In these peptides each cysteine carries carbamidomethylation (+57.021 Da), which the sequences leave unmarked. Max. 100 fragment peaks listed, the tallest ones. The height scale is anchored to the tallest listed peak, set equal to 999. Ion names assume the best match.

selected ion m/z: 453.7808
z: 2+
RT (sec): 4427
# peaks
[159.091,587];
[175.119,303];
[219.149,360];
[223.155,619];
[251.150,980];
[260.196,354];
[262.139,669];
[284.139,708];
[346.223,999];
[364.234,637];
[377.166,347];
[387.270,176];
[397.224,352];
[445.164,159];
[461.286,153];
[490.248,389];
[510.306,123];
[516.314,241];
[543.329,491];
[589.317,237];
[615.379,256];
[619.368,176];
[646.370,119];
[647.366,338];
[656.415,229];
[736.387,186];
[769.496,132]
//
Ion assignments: immonium W 159.091, a2 223.155, b2 251.150, y2 260.196, internal PLW 397.224, b4 461.286, internal LPLW 510.306, a5 619.368, b5 647.366, y5 656.415, y6 769.496
Top hit: HLPLWLK
Conf.: probable, 85%
Runners-up: HLLPWLK - unlikely, 10%
PTMs: none
Chemical formula: C46H71N11O8
Theoretical neutral mass: 905.5487 Da
Mass error: -1.8 ppm
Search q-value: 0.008
From protein: G-protein coupled receptor 160 (LOC106566960, A0A1S3LKU9)
Protein's organism: Salmo salar
Order not fixed by the main ion series: P3-L4, L6-K7

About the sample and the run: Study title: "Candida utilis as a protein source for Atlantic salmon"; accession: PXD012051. The sample was obtained from Salmo salar. The sample: material: blood plasma. The protein sample was treated with trypsin for digestion. Instrument of acquisition: Q Exactive.